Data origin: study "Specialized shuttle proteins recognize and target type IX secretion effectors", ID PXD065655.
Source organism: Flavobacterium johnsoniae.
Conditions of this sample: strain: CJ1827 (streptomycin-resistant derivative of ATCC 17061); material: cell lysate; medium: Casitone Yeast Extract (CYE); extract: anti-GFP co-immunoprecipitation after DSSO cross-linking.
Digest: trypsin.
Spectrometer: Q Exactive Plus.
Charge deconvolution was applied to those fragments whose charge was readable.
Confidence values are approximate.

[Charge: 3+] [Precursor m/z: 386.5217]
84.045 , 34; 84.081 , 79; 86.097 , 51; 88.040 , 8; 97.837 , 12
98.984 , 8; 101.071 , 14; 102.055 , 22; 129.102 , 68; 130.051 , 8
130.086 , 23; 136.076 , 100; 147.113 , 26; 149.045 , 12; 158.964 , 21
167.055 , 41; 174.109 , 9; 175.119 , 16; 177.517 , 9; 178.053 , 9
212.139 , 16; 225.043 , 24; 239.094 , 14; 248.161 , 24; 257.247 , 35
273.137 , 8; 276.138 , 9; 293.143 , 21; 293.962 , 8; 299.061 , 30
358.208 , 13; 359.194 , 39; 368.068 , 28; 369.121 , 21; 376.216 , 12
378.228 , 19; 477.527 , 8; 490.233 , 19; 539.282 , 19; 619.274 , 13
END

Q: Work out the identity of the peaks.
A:
84.045  immonium E-H2O
84.081  immonium K-NH3
88.040  immonium D
101.071  immonium Q
102.055  immonium E
129.102  y1-H2O
130.086  y1-NH3
136.076  immonium Y
147.113  y1
212.139  b2-CH4SO
248.161  y2
276.138  b2
358.208  y3-H2O
359.194  y3-NH3
376.216  y3
490.233  b4
539.282  y4
619.274  b5

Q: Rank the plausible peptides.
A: KM[+15.9949]VDEYQTK, 99%

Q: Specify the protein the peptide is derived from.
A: Periplasmic chaperone for outer membrane proteins Skp (SAMN05444388_101224, A0A1M5G2K7), residues 63 to 71; it is shared, with other genes numbering 1.

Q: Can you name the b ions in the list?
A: b2, b4 and b5.